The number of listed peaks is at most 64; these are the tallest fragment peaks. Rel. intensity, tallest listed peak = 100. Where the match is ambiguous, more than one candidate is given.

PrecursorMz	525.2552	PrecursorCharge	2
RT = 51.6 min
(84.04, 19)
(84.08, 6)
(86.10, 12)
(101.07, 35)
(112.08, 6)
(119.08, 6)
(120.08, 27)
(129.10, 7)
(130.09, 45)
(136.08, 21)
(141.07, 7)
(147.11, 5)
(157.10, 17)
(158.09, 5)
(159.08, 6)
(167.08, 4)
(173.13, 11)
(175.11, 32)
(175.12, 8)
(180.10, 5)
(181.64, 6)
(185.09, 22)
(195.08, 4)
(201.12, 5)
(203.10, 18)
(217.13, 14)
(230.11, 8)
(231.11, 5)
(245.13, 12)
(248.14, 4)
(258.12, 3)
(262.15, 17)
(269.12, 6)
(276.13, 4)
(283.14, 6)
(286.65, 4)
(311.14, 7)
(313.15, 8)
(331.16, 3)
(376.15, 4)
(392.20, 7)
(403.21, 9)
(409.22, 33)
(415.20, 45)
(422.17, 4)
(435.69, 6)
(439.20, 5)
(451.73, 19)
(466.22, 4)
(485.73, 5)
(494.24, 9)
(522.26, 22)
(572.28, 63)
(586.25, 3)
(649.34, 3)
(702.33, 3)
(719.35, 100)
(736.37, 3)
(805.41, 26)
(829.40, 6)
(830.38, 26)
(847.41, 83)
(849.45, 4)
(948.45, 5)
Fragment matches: 175.12 = y1, 262.15 = y2, 409.22 = y3, 572.28 = y4, 286.65 = y4 2+, 719.35 = y5, 847.41 = y6, 203.10 = b2, 331.16 = b3, 158.09 = y1-NH3, 245.13 = y2-NH3, 392.20 = y3-NH3, 702.33 = y5-NH3, 829.40 = y6-H2O, 830.38 = y6-NH3, 415.20 = y6-H2O 2+, 466.22 = y7-NH3 2+, 185.09 = b2-H2O, 313.15 = b3-H2O, 175.11 = a2, 230.11 = int. TQ, 248.14 = int. QF-CO, 276.13 = int. QF, 283.14 = int. FY-CO, 311.14 = int. FY, 439.20 = int. QFY, 84.04 = immonium Q-NH3, 101.07 = immonium Q, 120.08 = immonium F, 136.08 = immonium Y
Candidate: TTQFYFSR (prob. 0.99)
Modified residues: none
Molecular formula: C49H68N12O14
Calculated monoisotopic mass: 1048.4978 Da
Precursor error: -1.9 ppm
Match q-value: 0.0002
Taxon: Arabidopsis thaliana
Precursor neutral mass: 1048.496 Da
Cleavage: one end was not made by the enzyme
Residues the ladder does not order: none

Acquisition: Biological source: Arabidopsis thaliana. Experimental condition: genotype: DCS2 overexpression (YFP tag); treatment: immunoprecipitation bait DCS2 (YFP tag). Cleaved with trypsin. How were the spectra acquired? On Orbitrap Fusion, using HCD.